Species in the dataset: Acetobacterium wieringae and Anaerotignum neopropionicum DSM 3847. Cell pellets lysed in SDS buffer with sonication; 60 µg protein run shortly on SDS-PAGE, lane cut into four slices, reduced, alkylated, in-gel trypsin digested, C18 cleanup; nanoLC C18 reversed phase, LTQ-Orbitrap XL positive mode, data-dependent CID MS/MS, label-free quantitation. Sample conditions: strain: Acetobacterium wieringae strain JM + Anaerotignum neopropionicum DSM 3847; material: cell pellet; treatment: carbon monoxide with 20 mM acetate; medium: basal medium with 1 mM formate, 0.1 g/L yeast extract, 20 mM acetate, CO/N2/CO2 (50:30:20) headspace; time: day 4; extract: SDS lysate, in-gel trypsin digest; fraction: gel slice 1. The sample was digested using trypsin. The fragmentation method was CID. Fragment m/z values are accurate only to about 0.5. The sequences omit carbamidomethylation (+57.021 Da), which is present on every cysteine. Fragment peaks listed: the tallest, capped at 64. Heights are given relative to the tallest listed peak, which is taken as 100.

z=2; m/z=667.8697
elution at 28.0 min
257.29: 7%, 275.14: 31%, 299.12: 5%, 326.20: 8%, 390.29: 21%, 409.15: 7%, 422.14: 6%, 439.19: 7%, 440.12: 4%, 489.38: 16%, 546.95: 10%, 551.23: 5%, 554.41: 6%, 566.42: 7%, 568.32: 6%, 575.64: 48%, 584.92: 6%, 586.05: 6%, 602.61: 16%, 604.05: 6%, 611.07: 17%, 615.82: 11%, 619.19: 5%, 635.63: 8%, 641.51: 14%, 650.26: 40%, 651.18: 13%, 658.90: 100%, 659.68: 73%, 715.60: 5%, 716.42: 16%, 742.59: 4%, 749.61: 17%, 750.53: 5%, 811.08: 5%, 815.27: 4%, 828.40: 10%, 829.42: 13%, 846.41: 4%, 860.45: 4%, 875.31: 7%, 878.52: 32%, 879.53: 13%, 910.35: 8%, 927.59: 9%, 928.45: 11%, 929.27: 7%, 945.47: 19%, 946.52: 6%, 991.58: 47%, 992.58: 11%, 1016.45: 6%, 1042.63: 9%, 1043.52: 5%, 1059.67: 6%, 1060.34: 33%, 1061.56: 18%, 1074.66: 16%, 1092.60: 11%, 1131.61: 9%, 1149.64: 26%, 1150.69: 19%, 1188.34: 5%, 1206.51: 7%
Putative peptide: NAGTIEFLVDKK (confidence 0.99)
Chemical formula: C60H99N15O19 | Calculated mass: 1333.7242 Da | Error: +0.5 ppm | Matched intensity: 66% | Bonds covered: 9 of 11
Marked peaks:
- 275.14: y2
- 390.29: y3
- 489.38: y4
- 749.61: y6
- 878.52: y7
- 991.58: y8
- 1092.60: y9
- 546.95: y9++
- 1149.64: y10
- 575.64: y10++
- 611.07: y11++
- 846.41: b8
- 945.47: b9
- 1060.34: b10
- 257.29: y2-H2O
- 860.45: y7-H2O
- 1074.66: y9-H2O
- 1131.61: y10-H2O
- 326.20: b4-H2O
- 439.19: b5-H2O
- 568.32: b6-H2O
- 716.42: b7-NH3
- 828.40: b8-H2O
- 829.42: b8-NH3
- 927.59: b9-H2O
- 928.45: b9-NH3
- 1042.63: b10-H2O
- 658.90: precursor-H2O++
- 750.53: y6 13C
- 879.53: y7 13C
- 929.27: b9-NH3 13C
- 946.52: b9 13C
- 992.58: y8 13C
- 1150.69: y10 13C